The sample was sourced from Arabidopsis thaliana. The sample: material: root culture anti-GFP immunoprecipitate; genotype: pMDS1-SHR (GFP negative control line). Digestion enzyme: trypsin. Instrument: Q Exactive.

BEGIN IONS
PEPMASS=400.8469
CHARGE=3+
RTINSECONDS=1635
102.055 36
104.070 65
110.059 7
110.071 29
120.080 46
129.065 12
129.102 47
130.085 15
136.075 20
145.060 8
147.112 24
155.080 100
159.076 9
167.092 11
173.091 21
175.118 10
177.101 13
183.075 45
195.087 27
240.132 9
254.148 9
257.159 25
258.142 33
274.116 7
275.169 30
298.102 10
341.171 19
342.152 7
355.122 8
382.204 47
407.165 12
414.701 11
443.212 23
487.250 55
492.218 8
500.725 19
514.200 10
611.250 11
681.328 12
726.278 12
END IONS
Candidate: EADGFGHPDQK
Estimated probability: 99%
Could also be: -
PTMs: none
Elemental formula: C51H73N15O19
Monoisotopic mass: 1199.5207 Da
Precursor error: -1.5 ppm
Matched intensity: 62%
Order not fixed by the main ion series: E1-A2, G6-H7, P8-D9
Fragment assignments: a1+ at 102.06, immonium H at 110.07, immonium F at 120.08, y1-H2O+ at 129.10, y1-NH3+ at 130.09, y1+ at 147.11, internal-GH-CO at 167.09, a2+ at 173.09, b2-H2O+ at 183.08, internal-GH at 195.09, y2-H2O+ at 257.16, y2-NH3+ at 258.14, y2+ at 275.17, b3-H2O+ at 298.10, y6++ at 341.17, internal-FGH at 342.15, b4-H2O+ at 355.12, internal-GHPD at 407.17, y7++ at 414.70, y8++ at 443.21, y4+ at 487.25, y9-NH3++ at 492.22, y9++ at 500.73, y6+ at 681.33